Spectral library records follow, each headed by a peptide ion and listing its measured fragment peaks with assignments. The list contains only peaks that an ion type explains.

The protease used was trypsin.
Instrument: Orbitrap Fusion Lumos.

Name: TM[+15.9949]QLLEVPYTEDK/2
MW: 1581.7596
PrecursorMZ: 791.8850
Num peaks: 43
136.075 174 Y immonium
147.112 116 y(1)
169.133 43 VP-CO internal
185.091 87 b(2)-CH4SO
197.128 69 VP internal
199.180 46 LL-CO internal
214.155 51 QL-CO internal
215.138 41 LE-CO internal
227.174 42 LL internal
233.128 81 PY-CO internal
242.148 48 QL internal
243.134 81 LE internal
249.090 309 b(2)
261.123 80 PY internal
262.139 84 y(2)
276.100 61 M[+15.9949]Q internal
313.151 100 b(3)-CH4SO
326.170 71 EVP internal
344.161 46 PYT-H2O internal
359.142 37 b(3)-H2O
362.170 54 PYT internal
373.172 47 y(3)-H2O
377.149 301 b(3)
389.185 45 M[+15.9949]QL internal
391.185 50 y(3)
462.238 50 a(4)
472.227 39 b(4)-H2O
473.205 63 b(4)-NH3
490.232 102 b(4)
491.215 77 PYTE internal
492.230 205 y(4)
606.240 173 PYTED internal
637.282 44 y(5)-H2O
655.295 60 y(5)
734.336 111 y(6)-H2O
752.346 999 y(6)
833.399 42 y(7)-H2O
851.414 192 y(7)
962.439 43 y(8)-H2O
980.461 145 y(8)
1093.541 282 y(9)
1206.620 104 y(10)
1334.680 68 y(11)
Certainty: almost certain, 99%